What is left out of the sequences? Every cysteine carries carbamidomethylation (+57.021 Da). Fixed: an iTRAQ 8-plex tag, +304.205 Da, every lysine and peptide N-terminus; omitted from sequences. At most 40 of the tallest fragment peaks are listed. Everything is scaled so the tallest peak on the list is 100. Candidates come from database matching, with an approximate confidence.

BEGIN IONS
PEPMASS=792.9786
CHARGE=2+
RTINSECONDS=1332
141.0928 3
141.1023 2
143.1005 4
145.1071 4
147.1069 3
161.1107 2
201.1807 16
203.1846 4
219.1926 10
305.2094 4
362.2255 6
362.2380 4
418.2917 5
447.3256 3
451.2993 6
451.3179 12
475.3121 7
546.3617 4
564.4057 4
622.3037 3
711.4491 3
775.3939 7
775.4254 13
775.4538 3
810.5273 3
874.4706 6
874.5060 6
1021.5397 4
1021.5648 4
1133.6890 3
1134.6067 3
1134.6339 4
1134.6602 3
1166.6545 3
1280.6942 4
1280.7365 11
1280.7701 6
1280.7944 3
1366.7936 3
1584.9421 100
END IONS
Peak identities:
775.4254	b5
451.3179	y1
475.3121	b2
874.5060	b6
546.3617	b3
564.4057	y2
1134.6339	b8
1021.5648	b7
362.2380	b1
810.5273	y4
447.3256	a2
Candidates:
1) GLANDVFIK: 0.99
PTMs: only the fixed ones | Precursor mass error: -4.4 ppm | Explained intensity: 22% | Order not fixed by the main ion series: N4-D5

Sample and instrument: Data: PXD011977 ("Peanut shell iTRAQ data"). The analysed material came from Arachis hypogaea. Sample details: run type: fraction series; material: shell; extract: high-pH reversed-phase peptide fraction; itraq channels: mixed treatment conditions. Protease for the digest: trypsin. The peptides were measured on TripleTOF 5600.